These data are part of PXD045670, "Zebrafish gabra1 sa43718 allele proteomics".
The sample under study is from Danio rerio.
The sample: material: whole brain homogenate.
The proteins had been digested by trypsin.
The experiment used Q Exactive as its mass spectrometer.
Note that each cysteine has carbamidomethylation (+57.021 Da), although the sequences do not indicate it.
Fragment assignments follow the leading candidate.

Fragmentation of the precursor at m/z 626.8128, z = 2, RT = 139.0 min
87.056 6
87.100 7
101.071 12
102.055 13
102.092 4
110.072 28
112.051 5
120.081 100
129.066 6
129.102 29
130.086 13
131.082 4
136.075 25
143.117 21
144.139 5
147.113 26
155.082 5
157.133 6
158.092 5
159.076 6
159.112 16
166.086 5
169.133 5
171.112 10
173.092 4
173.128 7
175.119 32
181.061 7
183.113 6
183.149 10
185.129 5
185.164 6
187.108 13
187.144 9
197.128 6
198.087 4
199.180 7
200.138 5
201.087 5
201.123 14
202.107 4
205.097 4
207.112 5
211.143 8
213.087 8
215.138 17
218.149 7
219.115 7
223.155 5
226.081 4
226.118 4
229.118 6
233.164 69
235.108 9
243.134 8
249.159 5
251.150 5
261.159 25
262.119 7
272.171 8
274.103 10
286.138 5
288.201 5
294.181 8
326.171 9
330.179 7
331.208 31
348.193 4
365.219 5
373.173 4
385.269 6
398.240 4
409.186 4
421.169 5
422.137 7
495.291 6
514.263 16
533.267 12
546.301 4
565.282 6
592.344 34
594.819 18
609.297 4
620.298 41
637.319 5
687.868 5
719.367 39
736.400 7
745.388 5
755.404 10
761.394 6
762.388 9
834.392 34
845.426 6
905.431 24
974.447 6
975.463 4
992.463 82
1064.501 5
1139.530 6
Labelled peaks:
  120.081 immonium F
  131.082 internal SA-CO
  158.092 y1-NH3
  159.076 internal SA
  159.112 internal VS-CO
  175.119 y1
  187.108 internal VS
  207.112 internal FS-CO
  233.164 a2
  235.108 internal FS
  261.159 b2
  274.103 internal SAD
  330.179 b3-H2O
  331.208 y3
  348.193 b3
  373.173 internal SADV
  409.186 y8-NH3^2
  421.169 internal FSAD
  533.267 y5
  620.298 y6
  719.367 y7
  834.392 y8
  905.431 y9
  974.447 y10-H2O
  992.463 y10
  1139.530 y11
Candidate: LFSADVSSDVGR - secure, 99%
Elemental formula: C53H85N15O20 | Precursor error: +1.2 ppm | Matched intensity: 48% | Backbone bonds with an ion: 9 of 11 | Organism: Danio rerio | Residues the ladder does not order: S8-D9, V10-G11
Looks chimeric with: AVDPLYPPGPPK (2+), giving y1 147.113, b2 171.112, b3 286.138, y4 398.240, y5 495.291, y6 592.344, y7 755.404